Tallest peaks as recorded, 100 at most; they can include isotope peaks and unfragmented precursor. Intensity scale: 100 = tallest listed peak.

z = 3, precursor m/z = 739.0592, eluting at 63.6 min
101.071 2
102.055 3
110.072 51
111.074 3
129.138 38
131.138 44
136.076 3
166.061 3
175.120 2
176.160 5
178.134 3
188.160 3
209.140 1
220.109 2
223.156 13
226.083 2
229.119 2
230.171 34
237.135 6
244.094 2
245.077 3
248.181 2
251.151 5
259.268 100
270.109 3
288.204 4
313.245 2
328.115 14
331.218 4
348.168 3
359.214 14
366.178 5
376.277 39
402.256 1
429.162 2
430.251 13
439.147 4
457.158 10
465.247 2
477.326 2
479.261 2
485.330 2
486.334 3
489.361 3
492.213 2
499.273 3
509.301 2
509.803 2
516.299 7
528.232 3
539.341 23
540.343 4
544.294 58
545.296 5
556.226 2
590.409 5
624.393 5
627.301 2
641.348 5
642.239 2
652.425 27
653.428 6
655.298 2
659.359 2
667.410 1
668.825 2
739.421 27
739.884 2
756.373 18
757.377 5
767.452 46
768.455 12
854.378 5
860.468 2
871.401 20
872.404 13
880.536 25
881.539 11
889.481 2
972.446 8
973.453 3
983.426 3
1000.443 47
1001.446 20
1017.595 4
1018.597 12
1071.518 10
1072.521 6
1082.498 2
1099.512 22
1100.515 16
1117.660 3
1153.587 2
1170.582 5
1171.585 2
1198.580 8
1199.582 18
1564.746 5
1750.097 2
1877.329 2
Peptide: [+229.1629]-EANPN[+0.9840]DEVVHIDLYK[+229.1629]
Est. probability: 99%
Close rivals: nothing close
Modified residues: a TMT 6/10/11-plex tag on the N-terminus, deamidation on N5 and a TMT 6/10/11-plex tag on K15 | Monoisotopic mass: 2214.1574 Da | Protein match: FMN-dependent NADH:quinone oxidoreductase 2 (azoR2, O32224) | Order not shown by the fragments: none
Fragment assignments:
imm. E: 102.055
imm. H: 110.072
imm. H M+1: 111.074
reporter ion: 129.138
reporter ion: 131.138
imm. Y: 136.076
VH-CO internal: 209.140
HI-CO internal: 223.156
EV internal: 229.119
whole tag: 230.171
VH internal: 237.135
DE internal: 245.077
HI internal: 251.151
PN[+0.9840]D internal: 328.115
a1: 331.218
b1: 359.214
HID internal: 366.178
y1: 376.277
a2: 402.256
b2: 430.251
PN[+0.9840]DE internal: 457.158
EVVH internal: 465.247
HIDL internal: 479.261
y6++: 509.301
a3: 516.299
y2: 539.341
y2 M+1: 540.343
b3: 544.294
b3 M+1: 545.296
PN[+0.9840]DEV internal: 556.226
b4: 641.348
y3: 652.425
y3 M+1: 653.428
PN[+0.9840]DEVV internal: 655.298
b5: 756.373
b5 M+1: 757.377
y4: 767.452
y4 M+1: 768.455
b6-NH3: 854.378
b6: 871.401
b6 M+1: 872.404
y5: 880.536
y5 M+1: 881.539
a7: 972.446
a7 M+1: 973.453
b7-NH3: 983.426
b7: 1000.443
b7 M+1: 1001.446
y6: 1017.595
a8: 1071.518
a8 M+1: 1072.521
b8: 1099.512
b8 M+1: 1100.515
a9: 1170.582
a9 M+1: 1171.585
b9: 1198.580

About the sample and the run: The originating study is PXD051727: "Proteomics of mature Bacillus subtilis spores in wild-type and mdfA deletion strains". Organism(s): Bacillus subtilis PY79. Sample details: strain: PY79; material: mature spores; extract: high pH reversed-phase peptide fraction; fraction: 1. Proteolytic enzyme: trypsin. Source instrument: Orbitrap Fusion.